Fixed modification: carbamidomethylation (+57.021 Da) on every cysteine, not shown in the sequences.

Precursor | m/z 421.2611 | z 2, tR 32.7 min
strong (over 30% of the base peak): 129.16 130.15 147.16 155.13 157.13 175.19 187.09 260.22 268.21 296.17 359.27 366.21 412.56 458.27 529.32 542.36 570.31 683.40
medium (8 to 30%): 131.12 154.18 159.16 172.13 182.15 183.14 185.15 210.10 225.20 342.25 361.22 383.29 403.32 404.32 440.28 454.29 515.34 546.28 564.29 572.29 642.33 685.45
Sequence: QAIAPTLK, 99%
Calculated monoisotopic mass: 840.5069 Da; Error: +0.9 ppm; Matched intensity: 45%
Peaks accounted for: parent-H2O^2+ at 412.56; y4 at 458.27; y1-H2O at 129.16; y5 at 529.32; y1 at 147.16; b4-H2O at 366.21; b3-NH3 at 296.17; y2 at 260.22; b2-H2O at 182.15; y6 at 642.33; b6-H2O at 564.29; y4-H2O at 440.28; a2 at 172.13; y3 at 361.22

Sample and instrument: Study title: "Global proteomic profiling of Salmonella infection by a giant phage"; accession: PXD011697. The sample was obtained from Salmonella phage SPN3US. Sample details: material: cells; medium: M9CA medium with glucose. Proteins were subjected to digestion with trypsin. Note that the instrument was Orbitrap Fusion Lumos. Low-resolution MS/MS; allow 0.5 m/z on fragment masses.